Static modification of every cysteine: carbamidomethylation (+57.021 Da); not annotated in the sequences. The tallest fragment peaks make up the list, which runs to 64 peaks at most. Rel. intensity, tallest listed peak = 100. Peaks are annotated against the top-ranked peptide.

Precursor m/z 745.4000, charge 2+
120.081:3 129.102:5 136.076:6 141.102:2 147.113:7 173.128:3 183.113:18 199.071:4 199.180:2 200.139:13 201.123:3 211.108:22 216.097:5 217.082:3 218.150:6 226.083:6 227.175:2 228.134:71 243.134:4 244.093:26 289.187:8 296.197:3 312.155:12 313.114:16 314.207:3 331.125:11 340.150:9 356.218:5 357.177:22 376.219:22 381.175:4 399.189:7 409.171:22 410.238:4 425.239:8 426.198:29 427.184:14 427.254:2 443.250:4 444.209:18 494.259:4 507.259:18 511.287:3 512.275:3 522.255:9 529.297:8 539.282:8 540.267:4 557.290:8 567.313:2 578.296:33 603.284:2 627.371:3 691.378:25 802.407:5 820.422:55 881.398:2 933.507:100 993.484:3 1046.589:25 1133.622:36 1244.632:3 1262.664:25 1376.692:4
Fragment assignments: 129.102: y1-H2O, 147.113: y1, 199.071: internal-ES-H2O, 199.180: internal-II-CO, 200.139: a2, 201.123: y2-NH3, 211.108: b2-NH3, 216.097: internal-NE-CO, 217.082: internal-ES, 218.150: y2, 226.083: internal-NE-H2O, 227.175: internal-II, 228.134: b2, 243.134: internal-IE, 244.093: internal-NE, 289.187: y3, 296.197: internal-SII-H2O, 313.114: internal-NES-H2O, 314.207: internal-SII, 331.125: internal-NES, 340.150: b3-NH3, 356.218: internal-IIE, 357.177: b3, 376.219: y4, 426.198: b4-H2O, 427.184: b4-NH3, 427.254: internal-IEIA, 443.250: internal-ESII, 444.209: b4, 507.259: y5, 529.297: a5, 539.282: b5-H2O, 540.267: b5-NH3, 557.290: b5, 567.313: y11++, 578.296: y6, 691.378: y7, 802.407: y8-H2O, 820.422: y8, 933.507: y9, 1046.589: y10, 1133.622: y11, 1262.664: y12
First choice: LNESIIEIAMSAAK
ID confidence: 0.99
Also possible: none in contention
PTMs: none; Formula: C64H112N16O22S; Precursor mass error: -0.2 ppm; Share of listed intensity explained: 85%; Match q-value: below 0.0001; Source protein: Acetoacetyl-CoA thiolase (NVIE_020330, A0A060HM92); Measured neutral mass: 1488.785 Da; Order not shown by the fragments: L1-N2

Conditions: The sample analysed here came from Nitrososphaera viennensis EN76. Conditions of this sample: strain: EN76; material: cells; treatment: copper limitation (TETA chelator); time: 13 days; extract: TRIzol protein extract. The proteins had been digested by trypsin. The instrument was Q Exactive Plus. Peaks come from MaxQuant's processed lists, in which most multiply charged fragments are given as 1+.